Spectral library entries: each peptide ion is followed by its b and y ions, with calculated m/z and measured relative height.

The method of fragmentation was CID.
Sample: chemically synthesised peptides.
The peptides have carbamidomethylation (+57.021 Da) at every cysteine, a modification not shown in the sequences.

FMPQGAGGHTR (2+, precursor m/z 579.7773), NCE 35
    175.119   18 (y1)
    264.138   2 (y5++)
    276.167   86 (y2)
    279.116   188 (b2)
    328.167   10 (y7++)
    376.169   14 (b3)
    392.196   39 (y8++)
    413.226   42 (y3)
    440.723   10000 (y9++)
    470.247   91 (y4)
    492.721   19 (b10++)
    504.228   85 (b4)
    506.243   244 (y10++)
    527.268   320 (y5)
    561.249   287 (b5)
    598.306   113 (y6)
    632.286   153 (b6)
    655.327   661 (y7)
    689.308   41 (b7)
    746.329   18 (b8)
    783.386   119 (y8)
    880.438   1471 (y9)
    883.388   244 (b9)
    984.436   40 (b10)
    1011.479   59 (y10)

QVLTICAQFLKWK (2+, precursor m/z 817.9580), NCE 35
    333.192   2795 (y2)
    341.218   1394 (b3)
    425.253   1548 (y6++)
    442.266   1119 (b4)
    461.287   2446 (y3)
    540.787   2439 (y8++)
    555.350   1115 (b5)
    574.371   2028 (y4)
    597.329   1497 (y9++)
    647.852   3875 (y10++)
    704.394   8491 (y11++)
    715.381   1510 (b6)
    721.440   2842 (y5)
    744.905   1853 (b12++)
    786.418   5718 (b7)
    849.498   1420 (y6)
    914.476   394 (b8)
    920.535   2242 (y7)
    1061.545   928 (b9)
    1080.566   10000 (y8)
    1174.629   1489 (b10)
    1193.650   3894 (y9)
    1294.698   4272 (y10)
    1302.724   743 (b11)
    1407.782   2576 (y11)
    1488.803   1017 (b12)
    1506.850   480 (y12)

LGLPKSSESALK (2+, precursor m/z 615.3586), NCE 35
    260.197   272 (y2)
    284.197   311 (b3)
    331.234   213 (y3)
    342.208   530 (b7++)
    361.190   30 (y7++)
    381.250   105 (b4)
    418.266   1187 (y4)
    425.237   520 (y8++)
    450.245   46 (b9++)
    473.764   10000 (y9++)
    509.345   541 (b5)
    530.306   2080 (y10++)
    542.306   234 (b11++)
    547.309   185 (y5)
    558.817   1245 (y11++)
    596.377   323 (b6)
    634.341   600 (y6)
    683.409   75 (b7)
    721.373   2744 (y7)
    812.451   798 (b8)
    849.468   696 (y8)
    899.483   156 (b9)
    946.520   5249 (y9)
    970.520   945 (b10)
    1059.604   97 (y10)
    1083.604   1622 (b11)
    1116.626   45 (y11)

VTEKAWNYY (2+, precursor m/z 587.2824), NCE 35
    182.081   2469 (y1)
    201.123   851 (b2)
    330.166   203 (b3)
    345.145   4443 (y2)
    415.214   492 (b7++)
    458.261   1261 (b4)
    459.187   2563 (y3)
    487.224   153 (y7++)
    496.745   8672 (b8++)
    529.298   1838 (b5)
    537.748   533 (y8++)
    645.267   1077 (y4)
    715.377   5034 (b6)
    716.304   1969 (y5)
    829.420   6313 (b7)
    844.399   741 (y6)
    973.441   3528 (y7)
    992.484   10000 (b8)
    1074.489   480 (y8)

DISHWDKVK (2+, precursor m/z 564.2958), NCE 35
    227.108   22 (b4++)
    229.118   807 (b2)
    245.155   26 (y4++)
    246.181   1150 (y2)
    316.150   303 (b3)
    320.148   97 (b5++)
    338.195   134 (y5++)
    374.276   3306 (y3)
    377.661   154 (b6++)
    406.724   3596 (y6++)
    441.709   2842 (b7++)
    450.240   10000 (y7++)
    453.209   1270 (b4)
    489.303   1825 (y4)
    491.243   929 (b8++)
    506.782   8760 (y8++)
    639.289   1664 (b5)
    675.382   5488 (y5)
    754.315   5898 (b6)
    812.441   2018 (y6)
    882.410   2537 (b7)
    899.473   3994 (y7)
    981.479   3730 (b8)
    1012.557   2 (y8)

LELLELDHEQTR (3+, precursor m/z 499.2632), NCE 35
    175.119   3 (y1)
    243.134   1205 (b2)
    267.138   2 (y4++)
    276.167   9 (y2)
    335.667   96 (y5++)
    356.218   291 (b3)
    393.180   89 (y6++)
    404.225   22 (y3)
    449.723   157 (y7++)
    469.302   94 (b4)
    482.261   15 (b8++)
    514.244   431 (y8++)
    533.268   42 (y4)
    546.782   6 (b9++)
    570.786   1002 (y9++)
    598.345   35 (b5)
    610.812   2 (b10++)
    627.328   10000 (y10++)
    661.335   4 (b11++)
    670.327   33 (y5)
    691.849   1062 (y11++)
    711.429   16 (b6)
    785.354   28 (y6)
    826.456   14 (b7)
    898.438   24 (y7)
    963.515   1 (b8)
    1027.480   9 (y8)
    1092.557   1 (b9)
    1140.564   1 (y9)

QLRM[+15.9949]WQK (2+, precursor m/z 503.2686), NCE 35
    147.113   2136 (y1)
    242.150   1444 (b2)
    273.147   402 (b4++)
    275.171   1500 (y2)
    366.187   446 (b5++)
    382.697   1285 (y5++)
    398.251   3496 (b3)
    430.216   10000 (b6++)
    439.239   4521 (y6++)
    461.251   7100 (y3)
    545.286   1005 (b4)
    608.286   1841 (y4)
    731.366   4277 (b5)
    764.387   1696 (y5)
    859.424   8130 (b6)
    877.471   2856 (y6)

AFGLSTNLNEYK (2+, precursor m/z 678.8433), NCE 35
    219.113   695 (b2)
    276.134   2134 (b3)
    310.176   997 (y2)
    389.218   1511 (b4)
    390.698   154 (y6++)
    439.219   438 (y3)
    441.222   43 (y7++)
    476.250   649 (b5)
    484.738   257 (y8++)
    541.280   385 (y9++)
    553.262   1832 (y4)
    569.791   1193 (y10++)
    577.298   241 (b6)
    643.325   869 (y11++)
    666.346   808 (y5)
    691.341   135 (b7)
    780.389   1786 (y6)
    804.425   618 (b8)
    881.436   3110 (y7)
    918.468   272 (b9)
    968.468   10000 (y8)
    1047.510   963 (b10)
    1081.552   650 (y9)
    1138.574   3286 (y10)
    1210.574   380 (b11)
    1285.642   5 (y11)